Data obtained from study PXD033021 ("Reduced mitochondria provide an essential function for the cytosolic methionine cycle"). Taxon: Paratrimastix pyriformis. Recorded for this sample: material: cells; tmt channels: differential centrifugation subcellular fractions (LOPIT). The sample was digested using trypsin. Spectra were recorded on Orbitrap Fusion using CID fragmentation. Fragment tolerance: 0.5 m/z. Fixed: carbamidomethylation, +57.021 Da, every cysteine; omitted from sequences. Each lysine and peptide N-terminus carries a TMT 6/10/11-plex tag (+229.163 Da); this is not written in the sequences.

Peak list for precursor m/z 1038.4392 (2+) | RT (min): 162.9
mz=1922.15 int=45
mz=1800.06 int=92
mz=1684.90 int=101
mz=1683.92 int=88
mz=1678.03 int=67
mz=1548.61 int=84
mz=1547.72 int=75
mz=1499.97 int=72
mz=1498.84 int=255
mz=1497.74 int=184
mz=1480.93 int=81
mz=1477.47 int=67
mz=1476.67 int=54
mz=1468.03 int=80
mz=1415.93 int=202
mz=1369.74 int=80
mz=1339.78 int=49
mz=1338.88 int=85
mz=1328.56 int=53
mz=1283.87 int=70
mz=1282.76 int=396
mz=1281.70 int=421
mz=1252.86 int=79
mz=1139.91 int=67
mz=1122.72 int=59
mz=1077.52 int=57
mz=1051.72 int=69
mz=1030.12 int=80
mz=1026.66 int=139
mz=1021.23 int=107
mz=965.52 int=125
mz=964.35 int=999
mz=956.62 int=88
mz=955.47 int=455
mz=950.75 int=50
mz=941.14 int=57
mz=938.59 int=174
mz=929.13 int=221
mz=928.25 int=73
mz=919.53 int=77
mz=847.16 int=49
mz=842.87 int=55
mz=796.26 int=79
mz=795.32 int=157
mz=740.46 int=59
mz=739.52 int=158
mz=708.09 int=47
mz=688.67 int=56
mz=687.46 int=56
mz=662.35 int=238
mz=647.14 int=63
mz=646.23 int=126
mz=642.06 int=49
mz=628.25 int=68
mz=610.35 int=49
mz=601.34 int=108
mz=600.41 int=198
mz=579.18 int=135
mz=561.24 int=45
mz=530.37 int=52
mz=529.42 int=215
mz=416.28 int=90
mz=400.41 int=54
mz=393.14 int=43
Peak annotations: 393.14: y4, 579.18: y5, 795.32: y7, 1476.67: y13, 1547.72: y14, 416.28: b1, 529.42: b2, 600.41: b3, 687.46: b4, 1077.52: b7, 1281.70: b9, 1497.74: b11, 1683.92: b12, 561.24: y5-H2O, 530.37: b2 13C, 796.26: y7 13C, 1282.76: b9 13C, 1548.61: y14 13C, 1684.90: b12 13C
Possible identities:
- WIASCDDGFSEWDGAM (confidence 99%)
Monoisotopic mass: 2074.8604 Da
Precursor error: +1.7 ppm
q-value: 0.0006